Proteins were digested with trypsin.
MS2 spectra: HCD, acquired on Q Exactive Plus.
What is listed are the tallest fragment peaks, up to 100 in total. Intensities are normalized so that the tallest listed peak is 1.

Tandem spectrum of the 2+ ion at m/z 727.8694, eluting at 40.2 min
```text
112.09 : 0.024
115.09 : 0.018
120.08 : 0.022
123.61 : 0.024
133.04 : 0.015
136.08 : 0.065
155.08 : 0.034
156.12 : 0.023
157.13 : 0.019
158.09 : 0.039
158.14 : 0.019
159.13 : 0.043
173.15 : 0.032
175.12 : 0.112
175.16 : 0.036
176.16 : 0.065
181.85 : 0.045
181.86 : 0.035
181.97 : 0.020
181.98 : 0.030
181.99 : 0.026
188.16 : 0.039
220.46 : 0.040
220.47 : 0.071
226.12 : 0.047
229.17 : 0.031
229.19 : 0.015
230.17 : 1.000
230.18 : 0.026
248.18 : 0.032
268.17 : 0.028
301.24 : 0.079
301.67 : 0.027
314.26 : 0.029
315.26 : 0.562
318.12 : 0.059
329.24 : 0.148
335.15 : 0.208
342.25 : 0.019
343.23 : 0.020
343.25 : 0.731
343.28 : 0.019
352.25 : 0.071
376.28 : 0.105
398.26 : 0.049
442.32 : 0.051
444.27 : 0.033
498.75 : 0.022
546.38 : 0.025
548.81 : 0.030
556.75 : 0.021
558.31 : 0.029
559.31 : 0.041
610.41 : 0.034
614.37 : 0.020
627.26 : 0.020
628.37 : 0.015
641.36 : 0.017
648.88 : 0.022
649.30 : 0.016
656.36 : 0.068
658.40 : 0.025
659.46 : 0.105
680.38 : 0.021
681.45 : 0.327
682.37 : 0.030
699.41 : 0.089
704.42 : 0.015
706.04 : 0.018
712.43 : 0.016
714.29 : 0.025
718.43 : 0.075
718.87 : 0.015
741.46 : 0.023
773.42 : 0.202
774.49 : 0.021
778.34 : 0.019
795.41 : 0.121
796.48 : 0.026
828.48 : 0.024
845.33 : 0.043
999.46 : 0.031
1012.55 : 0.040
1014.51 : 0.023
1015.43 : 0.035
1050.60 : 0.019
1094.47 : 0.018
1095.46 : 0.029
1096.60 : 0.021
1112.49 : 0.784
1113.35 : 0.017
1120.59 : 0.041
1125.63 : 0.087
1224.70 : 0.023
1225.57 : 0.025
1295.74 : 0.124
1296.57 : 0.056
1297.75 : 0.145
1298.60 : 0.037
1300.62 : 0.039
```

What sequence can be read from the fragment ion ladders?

The precursor m/z of 727.8694 at charge 2+ translates to a neutral mass of 1453.724 Da.

y ladder, read from the C-terminal end, beginning with water plus a proton (19.018):
y1 175.12: +156.10 = R
y2 335.15: +160.03 = C(+57.02)
y4 627.26: +292.11 = possibly E + Y (order not shown)
y5 714.29: +87.03 = S
y6 845.33: +131.04 = M
y8 1015.43: +170.10 = possibly A + V, or G + L/I (order not shown)
y9 1112.49: +97.06 = P
Gap between the last y ion and the whole peptide (MH+): 342.24 = L/I with the terminal +229.16

b ladder as read from the N-terminus, with a proton (1.007) as the base:
b1 343.25: +342.24 = L/I with the terminal +229.16
b? 610.41: +267.16 = an open gap
b? 741.46: +131.05 = M
b? 828.48: +87.02 = S
b? 1120.59: +292.11 = possibly E + Y (order not shown)
Delta mass, final b ion to full peptide (MH+ minus water): 316.13 = possibly C(+57.02) + R (order not shown)

So far the sequence reads [TMT6plex]-LP[170.10]MS[292.11]C[Carbamidomethyl]R, with masses in place of the unread parts. Each L may be isoleucine.

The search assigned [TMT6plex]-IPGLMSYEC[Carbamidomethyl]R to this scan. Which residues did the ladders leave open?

GL accounts for the 170.10 gap (calc. 170.106).
YE accounts for the 292.11 gap (calc. 292.106).
Calculated mass 1453.726 Da; observed 1453.724 Da.

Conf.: high
Annotated peaks:
  112.09 imm R-NH3
  133.04 imm C(cam)
  136.08 imm Y
  158.09 y1-NH3
  175.12 y1
  230.17 cleaved tag
  268.17 PGL internal
  315.26 a1
  318.12 y2-NH3
  335.15 y2
  343.25 b1
  556.75 y9++
  610.41 b4
  627.26 y4
  649.30 PGLMSY internal
  714.29 y5
  718.87 prec-H2O++
  741.46 b5
  828.48 b6
  845.33 y6
  1015.43 y8
  1094.47 y9-H2O
  1095.46 y9-NH3
  1112.49 y9
  1120.59 b8